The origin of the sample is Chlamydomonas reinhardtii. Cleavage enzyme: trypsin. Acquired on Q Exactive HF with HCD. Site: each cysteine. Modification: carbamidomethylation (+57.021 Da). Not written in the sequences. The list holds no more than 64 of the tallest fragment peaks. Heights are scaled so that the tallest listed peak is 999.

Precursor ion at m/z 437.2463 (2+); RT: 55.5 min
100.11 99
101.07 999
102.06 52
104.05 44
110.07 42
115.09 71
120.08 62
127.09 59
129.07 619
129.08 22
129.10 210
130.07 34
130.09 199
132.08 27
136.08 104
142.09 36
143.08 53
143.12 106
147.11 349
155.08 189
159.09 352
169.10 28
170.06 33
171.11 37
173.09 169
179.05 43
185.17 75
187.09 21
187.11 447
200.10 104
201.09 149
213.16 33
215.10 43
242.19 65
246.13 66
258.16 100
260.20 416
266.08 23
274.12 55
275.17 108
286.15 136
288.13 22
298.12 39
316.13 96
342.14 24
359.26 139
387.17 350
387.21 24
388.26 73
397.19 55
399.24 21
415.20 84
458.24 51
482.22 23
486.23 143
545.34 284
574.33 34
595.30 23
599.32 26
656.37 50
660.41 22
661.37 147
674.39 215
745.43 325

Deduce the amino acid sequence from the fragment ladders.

A neutral mass of 872.478 Da follows from the precursor at m/z 437.2463 with charge 2+.

From the C-terminus, the y series, with water plus one proton (19.018) as its origin:
y1 147.11: +128.09 = K
y2 260.20: +113.09 = L/I
y3 359.26: +99.06 = V
y4 545.34: +186.08 = W
y5 674.39: +129.05 = E
y6 745.43: +71.04 = A
Spacing between the final y ion and MH+: 128.06 = a gap, perhaps Q, or A + G

We read the b series from the N-terminus, starting from a proton (1.007):
b? 129.07: +128.06 = a gap, perhaps Q, or A + G
b? 200.10: +71.03 = A

That gives [gap 128.06]AEWVLK; these steps do not settle the rest. L = Leu or Ile.

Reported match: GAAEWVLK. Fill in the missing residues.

128.06 Da is GA, whose residues add up to 128.059.
Peptide mass: 872.476 Da (calculated).

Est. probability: 0.99
Peak assignments:
ion	m/z
a2	101.07
b2	129.07
y2	260.20
Imm-W	159.09
AEW internal	387.17
y1	147.11
y6	745.43
y4	545.34
y5	674.39
y1-H2O	129.10
y1-NH3	130.09
AE-CO internal	173.09
AE internal	201.09
AEWV internal	486.23
y3	359.26
WV internal	286.15
b3	200.10
WV-CO internal	258.16
EW internal	316.13
EWV internal	415.20
VL-CO internal	185.17
AA-CO internal	115.09
y2-H2O	242.19
EWV-H2O internal	397.19
AA internal	143.08
Imm-E	102.06
y5-H2O	656.37
EW-H2O internal	298.12
VL internal	213.16
EW-CO internal	288.13
WVL internal	399.24